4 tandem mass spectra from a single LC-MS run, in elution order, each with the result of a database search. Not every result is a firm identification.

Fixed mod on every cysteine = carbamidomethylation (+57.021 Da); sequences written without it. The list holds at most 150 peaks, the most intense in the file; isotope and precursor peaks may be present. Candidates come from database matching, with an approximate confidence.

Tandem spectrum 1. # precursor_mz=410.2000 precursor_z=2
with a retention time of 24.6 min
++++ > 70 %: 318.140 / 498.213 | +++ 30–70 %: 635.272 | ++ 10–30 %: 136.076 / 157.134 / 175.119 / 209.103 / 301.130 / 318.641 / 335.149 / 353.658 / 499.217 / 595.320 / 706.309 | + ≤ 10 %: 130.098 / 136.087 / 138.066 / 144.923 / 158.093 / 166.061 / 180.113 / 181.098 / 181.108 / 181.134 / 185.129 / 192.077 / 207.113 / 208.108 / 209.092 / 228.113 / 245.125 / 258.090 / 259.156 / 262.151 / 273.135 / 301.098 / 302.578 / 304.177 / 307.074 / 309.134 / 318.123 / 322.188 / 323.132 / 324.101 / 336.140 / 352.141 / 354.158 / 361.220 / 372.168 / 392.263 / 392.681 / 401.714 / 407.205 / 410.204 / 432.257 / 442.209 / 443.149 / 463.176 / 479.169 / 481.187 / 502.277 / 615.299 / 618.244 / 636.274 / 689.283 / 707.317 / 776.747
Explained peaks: no ion series assigned
First choice: no confident match

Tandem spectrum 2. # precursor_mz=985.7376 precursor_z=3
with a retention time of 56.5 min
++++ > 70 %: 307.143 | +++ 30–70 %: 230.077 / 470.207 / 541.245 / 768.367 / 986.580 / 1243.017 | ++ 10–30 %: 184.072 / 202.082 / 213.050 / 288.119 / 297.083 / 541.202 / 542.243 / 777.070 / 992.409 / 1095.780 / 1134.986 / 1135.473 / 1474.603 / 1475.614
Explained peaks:
202.082: a2
213.050: b2-NH3
230.077: b2
288.119: internal-ASE
307.143: y2
470.207: y3
541.202: b7-H2O
541.245: y4
768.367: y6
1474.603: y12
1475.614: y12 iso1
First choice: NDGGGASEAVDEANGHLTCGCDNIAYCK
Estimated probability: 60%
Competing matches: anything else - 40%

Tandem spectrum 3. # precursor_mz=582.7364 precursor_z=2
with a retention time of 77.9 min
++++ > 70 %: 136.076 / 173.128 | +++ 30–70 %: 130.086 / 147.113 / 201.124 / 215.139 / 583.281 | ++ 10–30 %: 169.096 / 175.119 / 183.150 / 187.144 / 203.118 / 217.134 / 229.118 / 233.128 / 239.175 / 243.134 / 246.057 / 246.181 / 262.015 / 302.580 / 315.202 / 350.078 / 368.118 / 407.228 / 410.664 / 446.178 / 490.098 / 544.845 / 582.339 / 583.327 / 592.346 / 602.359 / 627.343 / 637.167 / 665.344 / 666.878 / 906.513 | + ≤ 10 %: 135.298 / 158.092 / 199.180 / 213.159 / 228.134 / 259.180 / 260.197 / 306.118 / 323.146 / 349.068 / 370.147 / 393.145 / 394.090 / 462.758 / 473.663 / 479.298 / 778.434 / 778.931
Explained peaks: no ion series assigned
First choice: none found

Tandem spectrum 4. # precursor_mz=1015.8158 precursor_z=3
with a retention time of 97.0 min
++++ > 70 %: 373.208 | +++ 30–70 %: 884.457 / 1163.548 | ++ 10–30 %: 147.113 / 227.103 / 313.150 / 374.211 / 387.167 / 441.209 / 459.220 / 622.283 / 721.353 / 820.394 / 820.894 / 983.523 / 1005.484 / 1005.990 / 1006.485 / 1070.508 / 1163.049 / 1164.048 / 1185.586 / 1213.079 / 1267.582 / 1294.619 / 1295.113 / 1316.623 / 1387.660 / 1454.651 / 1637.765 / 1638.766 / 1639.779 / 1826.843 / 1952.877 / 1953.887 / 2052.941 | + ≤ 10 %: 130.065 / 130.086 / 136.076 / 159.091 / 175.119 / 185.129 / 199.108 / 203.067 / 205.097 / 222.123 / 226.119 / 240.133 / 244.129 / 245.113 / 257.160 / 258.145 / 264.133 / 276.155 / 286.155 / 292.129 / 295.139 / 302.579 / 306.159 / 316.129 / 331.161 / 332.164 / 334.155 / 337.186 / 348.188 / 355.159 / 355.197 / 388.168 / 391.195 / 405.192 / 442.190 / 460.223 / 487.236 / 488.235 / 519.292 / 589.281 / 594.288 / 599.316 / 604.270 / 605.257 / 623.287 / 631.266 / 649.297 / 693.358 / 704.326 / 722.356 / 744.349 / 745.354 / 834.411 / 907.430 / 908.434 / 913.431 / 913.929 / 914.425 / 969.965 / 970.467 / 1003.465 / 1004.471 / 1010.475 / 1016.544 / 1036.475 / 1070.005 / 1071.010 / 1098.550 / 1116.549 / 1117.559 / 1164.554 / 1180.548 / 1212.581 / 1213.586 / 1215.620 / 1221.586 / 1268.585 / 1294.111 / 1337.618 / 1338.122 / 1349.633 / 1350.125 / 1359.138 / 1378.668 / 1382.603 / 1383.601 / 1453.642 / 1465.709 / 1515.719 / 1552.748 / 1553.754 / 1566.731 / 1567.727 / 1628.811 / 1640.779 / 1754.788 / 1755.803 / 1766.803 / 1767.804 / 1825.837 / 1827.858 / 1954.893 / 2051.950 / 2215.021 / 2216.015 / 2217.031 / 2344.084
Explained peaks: no ion series assigned
First choice: unassigned

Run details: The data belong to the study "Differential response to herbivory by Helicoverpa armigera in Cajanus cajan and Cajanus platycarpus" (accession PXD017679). The sample under study is from Cajanus cajan. Leaf protein extraction, FASP digestion with trypsin, C18 stage-tip cleanup, LC-MS/MS on Q Exactive HF. Experimental condition: material: leaf. The digesting enzyme was trypsin. These spectra were measured on Q Exactive HF.